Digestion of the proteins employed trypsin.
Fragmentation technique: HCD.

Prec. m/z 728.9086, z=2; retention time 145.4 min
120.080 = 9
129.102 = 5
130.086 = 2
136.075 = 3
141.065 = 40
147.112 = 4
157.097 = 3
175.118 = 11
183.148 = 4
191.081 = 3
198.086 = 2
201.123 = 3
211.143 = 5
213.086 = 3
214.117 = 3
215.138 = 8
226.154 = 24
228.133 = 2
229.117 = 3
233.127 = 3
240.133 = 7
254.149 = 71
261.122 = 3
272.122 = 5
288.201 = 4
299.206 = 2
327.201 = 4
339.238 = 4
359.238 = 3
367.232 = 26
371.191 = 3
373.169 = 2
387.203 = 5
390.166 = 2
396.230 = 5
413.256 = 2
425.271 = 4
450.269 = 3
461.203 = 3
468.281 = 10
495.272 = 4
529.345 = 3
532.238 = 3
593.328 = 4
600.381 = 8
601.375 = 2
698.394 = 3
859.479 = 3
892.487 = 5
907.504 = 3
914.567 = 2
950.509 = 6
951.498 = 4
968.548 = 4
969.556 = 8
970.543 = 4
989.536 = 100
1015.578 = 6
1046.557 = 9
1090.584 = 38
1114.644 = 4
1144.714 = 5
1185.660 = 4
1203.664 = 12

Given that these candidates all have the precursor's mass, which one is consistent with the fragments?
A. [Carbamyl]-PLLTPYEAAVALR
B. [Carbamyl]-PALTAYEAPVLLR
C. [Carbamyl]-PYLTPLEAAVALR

A
Matched b and y ion counts: 14 for A, 3 for B and 6 for C.

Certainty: near certain
Peaks accounted for:
m/z 136.075: imm(Y)
m/z 141.065: b1
m/z 175.118: y1
m/z 215.138: int(LT)
m/z 226.154: a2
m/z 233.127: int(PY-28)
m/z 254.149: b2
m/z 261.122: int(PY)
m/z 272.122: int(EAA)
m/z 288.201: y2
m/z 339.238: a3
m/z 359.238: y3
m/z 367.232: b3
m/z 371.191: int(EAAV)
m/z 390.166: int(PYE)
m/z 425.271: int(LLTP)
m/z 450.269: b4-18
m/z 461.203: int(PYEA)
m/z 468.281: b4
m/z 495.272: y9^2
m/z 529.345: y5
m/z 532.238: int(PYEAA)
m/z 593.328: y11-18^2
m/z 600.381: y6
m/z 892.487: y8
m/z 989.536: y9
m/z 1090.584: y10
m/z 1185.660: y11-18
m/z 1203.664: y11